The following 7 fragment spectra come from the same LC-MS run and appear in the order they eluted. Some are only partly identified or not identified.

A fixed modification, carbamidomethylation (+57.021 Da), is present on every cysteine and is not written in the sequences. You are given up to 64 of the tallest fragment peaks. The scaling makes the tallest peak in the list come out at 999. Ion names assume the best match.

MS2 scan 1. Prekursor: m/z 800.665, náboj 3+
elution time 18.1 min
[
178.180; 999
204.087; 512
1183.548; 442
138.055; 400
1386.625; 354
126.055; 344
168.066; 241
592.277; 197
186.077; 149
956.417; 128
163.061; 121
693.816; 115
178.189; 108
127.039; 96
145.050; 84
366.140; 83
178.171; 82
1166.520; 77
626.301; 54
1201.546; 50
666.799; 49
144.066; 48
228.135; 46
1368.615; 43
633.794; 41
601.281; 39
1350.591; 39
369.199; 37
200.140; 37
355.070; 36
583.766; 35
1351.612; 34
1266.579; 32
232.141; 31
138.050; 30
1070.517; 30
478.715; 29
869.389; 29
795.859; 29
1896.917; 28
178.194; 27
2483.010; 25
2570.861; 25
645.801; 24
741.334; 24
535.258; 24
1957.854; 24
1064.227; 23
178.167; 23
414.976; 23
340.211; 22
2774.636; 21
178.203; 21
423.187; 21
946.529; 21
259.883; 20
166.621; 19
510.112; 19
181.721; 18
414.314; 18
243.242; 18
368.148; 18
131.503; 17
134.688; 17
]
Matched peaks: y2 +GR = 232.141; y3 +H = 369.199; y5 +QE = 626.301; y6 +D = 741.334; y7 +Q = 869.389; y8 +S = 956.417; y8^2 = 478.715; y9^2 +L = 535.258; b2 +NL = 228.135; a2 = 200.140; HexNAc fragment = 138.055; HexNAc fragment = 144.066; HexNAc-2H2O = 168.066; HexNAc-H2O = 186.077; HexNAc = 204.087; HexHexNAc = 366.140; Y0^2 = 592.277; Y1^2 = 693.816; Y0 = 1183.548; Y1 = 1386.625
Putative IDs:
* N[Glycan:HexNAc2Hex5]LSQDQEHGR (prob. 90%)
Elemental formula: C92H150N20O54

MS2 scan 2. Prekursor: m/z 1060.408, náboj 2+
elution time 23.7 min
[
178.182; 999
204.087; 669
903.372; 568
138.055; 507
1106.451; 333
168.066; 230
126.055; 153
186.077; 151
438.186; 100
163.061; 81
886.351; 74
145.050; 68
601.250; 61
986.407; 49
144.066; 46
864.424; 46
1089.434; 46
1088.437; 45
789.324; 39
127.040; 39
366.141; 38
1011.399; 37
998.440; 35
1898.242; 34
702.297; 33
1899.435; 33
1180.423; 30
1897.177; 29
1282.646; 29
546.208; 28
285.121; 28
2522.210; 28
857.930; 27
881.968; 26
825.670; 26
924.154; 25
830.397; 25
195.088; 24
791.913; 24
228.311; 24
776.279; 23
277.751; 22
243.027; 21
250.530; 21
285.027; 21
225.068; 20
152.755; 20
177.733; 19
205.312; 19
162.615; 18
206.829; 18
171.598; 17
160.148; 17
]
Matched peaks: y3 +CMK = 438.186; y4 +Y = 601.250; y5 +T = 702.297; y6 +S = 789.324; b3-H2O = 285.121; HexNAc fragment = 138.055; HexNAc fragment = 144.066; HexNAc-2H2O = 168.066; HexNAc-H2O = 186.077; HexNAc = 204.087; HexHexNAc = 366.141; Y0 = 903.372; Y1 = 1106.451
Putative IDs:
* NSTYCMK, glycosylated (about 1216 Da of glycan, composition uncertain) (prob. 90%)

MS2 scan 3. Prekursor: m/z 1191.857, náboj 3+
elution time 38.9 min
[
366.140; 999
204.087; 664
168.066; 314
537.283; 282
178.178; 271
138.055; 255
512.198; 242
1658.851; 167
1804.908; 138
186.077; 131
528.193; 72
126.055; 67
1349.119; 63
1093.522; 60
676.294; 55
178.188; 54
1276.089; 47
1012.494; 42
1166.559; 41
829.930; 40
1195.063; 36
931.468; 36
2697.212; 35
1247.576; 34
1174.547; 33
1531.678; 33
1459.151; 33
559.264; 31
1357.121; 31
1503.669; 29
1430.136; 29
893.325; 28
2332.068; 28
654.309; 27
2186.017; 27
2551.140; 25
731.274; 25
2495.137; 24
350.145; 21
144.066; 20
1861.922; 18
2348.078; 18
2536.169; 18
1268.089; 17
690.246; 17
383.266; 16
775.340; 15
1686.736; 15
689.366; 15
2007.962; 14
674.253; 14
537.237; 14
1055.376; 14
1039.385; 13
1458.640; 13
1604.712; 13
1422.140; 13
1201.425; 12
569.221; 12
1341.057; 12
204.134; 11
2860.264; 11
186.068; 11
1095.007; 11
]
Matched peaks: nothing assigned
Putative IDs: unknown

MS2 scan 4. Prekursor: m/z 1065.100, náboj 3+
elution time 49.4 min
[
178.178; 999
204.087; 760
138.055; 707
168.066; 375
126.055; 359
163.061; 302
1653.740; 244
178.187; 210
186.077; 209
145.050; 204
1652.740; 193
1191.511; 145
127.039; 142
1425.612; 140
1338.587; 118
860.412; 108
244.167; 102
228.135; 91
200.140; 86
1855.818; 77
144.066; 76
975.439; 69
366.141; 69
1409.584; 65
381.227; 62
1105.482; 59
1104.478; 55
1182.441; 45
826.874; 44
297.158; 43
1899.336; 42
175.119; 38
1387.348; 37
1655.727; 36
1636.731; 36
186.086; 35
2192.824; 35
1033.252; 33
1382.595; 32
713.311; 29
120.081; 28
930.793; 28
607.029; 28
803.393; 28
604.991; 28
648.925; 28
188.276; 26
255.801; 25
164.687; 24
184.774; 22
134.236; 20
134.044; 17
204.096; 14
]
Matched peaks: y2 +PK = 244.167; y3 +H = 381.227; y6 +YQM = 803.393; y7 +G = 860.412; y8 +D = 975.439; y9 +E = 1104.478; y10 +S = 1191.511; y11 +F = 1338.587; y12 +S = 1425.612; y12^2 = 713.311; b2 +NL = 228.135; b12 = 1409.584; b3-H2O = 297.158; a2 = 200.140; HexNAc fragment = 138.055; HexNAc fragment = 144.066; HexNAc-2H2O = 168.066; HexNAc-H2O = 186.077; HexNAc = 204.087; HexHexNAc = 366.141; Y0^2 = 826.874; Y0 = 1652.740; Y1 = 1855.818; Imm-F = 120.081; y9 isotope = 1105.482; Y0 isotope = 1653.740
Putative IDs:
* N[Glycan:HexNAc2Hex7]LSFSEDGYQMHPK (prob. 90%)
Elemental formula: C130H201N21O69S

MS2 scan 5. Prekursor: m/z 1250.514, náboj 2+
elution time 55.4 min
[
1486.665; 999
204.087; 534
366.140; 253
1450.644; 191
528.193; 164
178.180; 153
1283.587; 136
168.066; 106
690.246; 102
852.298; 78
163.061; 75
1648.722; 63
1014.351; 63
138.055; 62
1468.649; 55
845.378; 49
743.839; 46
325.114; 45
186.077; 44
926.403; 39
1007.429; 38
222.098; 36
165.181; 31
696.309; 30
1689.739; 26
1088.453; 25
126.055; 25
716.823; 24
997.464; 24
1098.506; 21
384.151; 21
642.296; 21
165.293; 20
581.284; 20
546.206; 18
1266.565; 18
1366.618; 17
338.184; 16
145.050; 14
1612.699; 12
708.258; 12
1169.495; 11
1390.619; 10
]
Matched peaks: y2 +YR = 338.184; y4 +GW = 581.284; y8 = 997.464; y9 +T = 1098.506; HexNAc fragment = 138.055; HexNAc-2H2O = 168.066; HexNAc-H2O = 186.077; HexNAc = 204.087; HexHexNAc = 366.140; Hex2HexNAc = 528.193; Y0^2 = 642.296; Y1^2 = 743.839; Y2^2 = 845.378; Y3^2 = 926.403; Y4^2 = 1007.429; Y5^2 = 1088.453; Y0 = 1283.587; Y1 = 1486.665; Y2 = 1689.739
Putative IDs:
* N[Glycan:HexNAc2Hex5]ATGMEVGWYR (prob. 90%)
Elemental formula: C102H158N18O52S

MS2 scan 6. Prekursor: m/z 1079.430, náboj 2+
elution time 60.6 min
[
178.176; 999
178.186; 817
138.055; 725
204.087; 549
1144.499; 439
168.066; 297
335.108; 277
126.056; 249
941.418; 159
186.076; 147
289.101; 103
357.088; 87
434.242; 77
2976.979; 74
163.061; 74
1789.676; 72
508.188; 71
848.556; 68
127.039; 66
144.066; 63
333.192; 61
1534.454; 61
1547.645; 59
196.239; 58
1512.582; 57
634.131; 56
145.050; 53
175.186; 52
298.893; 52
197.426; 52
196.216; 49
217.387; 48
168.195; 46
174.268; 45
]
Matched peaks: y2 +WK = 333.192; y3 +T = 434.242; b4 = 508.188; HexNAc fragment = 138.055; HexNAc fragment = 144.066; HexNAc-2H2O = 168.066; HexNAc-H2O = 186.076; HexNAc = 204.087; Y0 = 941.418; Y1 = 1144.499
Putative IDs:
* DMN[Glycan:HexNAc2Hex5]FTWK (prob. 90%)
Elemental formula: C89H136N12O47S

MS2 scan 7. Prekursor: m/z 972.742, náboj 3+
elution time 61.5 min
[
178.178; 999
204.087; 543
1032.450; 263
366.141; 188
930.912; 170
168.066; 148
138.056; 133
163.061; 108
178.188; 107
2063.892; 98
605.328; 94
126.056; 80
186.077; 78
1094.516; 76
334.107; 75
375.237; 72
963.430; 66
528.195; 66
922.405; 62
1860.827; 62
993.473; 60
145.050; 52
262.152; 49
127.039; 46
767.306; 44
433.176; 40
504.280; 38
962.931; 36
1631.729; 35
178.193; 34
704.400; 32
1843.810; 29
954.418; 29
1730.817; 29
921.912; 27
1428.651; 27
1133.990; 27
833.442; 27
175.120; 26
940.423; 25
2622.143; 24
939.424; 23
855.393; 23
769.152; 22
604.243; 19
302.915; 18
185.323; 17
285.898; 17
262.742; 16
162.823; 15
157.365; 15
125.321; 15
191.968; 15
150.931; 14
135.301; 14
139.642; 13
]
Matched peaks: y1 +R = 175.120; y2 +S = 262.152; y3 +L = 375.237; y4 +E = 504.280; y5 +T = 605.328; y6 +V = 704.400; y7 +E = 833.442; y8 +C = 993.473; y9 +T = 1094.516; y12 +GNY = 1428.651; b3 +DAM[Oxidation] = 334.107; b4 +V = 433.176; b6 +GN = 604.243; b7 +Y = 767.306; HexNAc fragment = 138.056; HexNAc-2H2O = 168.066; HexNAc-H2O = 186.077; HexNAc = 204.087; HexHexNAc = 366.141; Hex2HexNAc = 528.195; Y0^2 = 930.912; Y1^2 = 1032.450; Y2^2 = 1133.990; Y0 = 1860.827; Y1 = 2063.892
Putative IDs:
* DAM[Oxidation]VGNYTCEVTELSR with an N-glycan of about 1054 Da, composition not settled, taking the precursor as the M+1 isotope peak (prob. 90%)

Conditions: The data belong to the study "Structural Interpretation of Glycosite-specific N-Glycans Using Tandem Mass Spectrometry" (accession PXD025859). Sample conditions: organism: Mus musculus; material: brain; treatment: fucosidase. Proteins were proteolysed with trypsin. Acquisition: HCD on Orbitrap Fusion Lumos.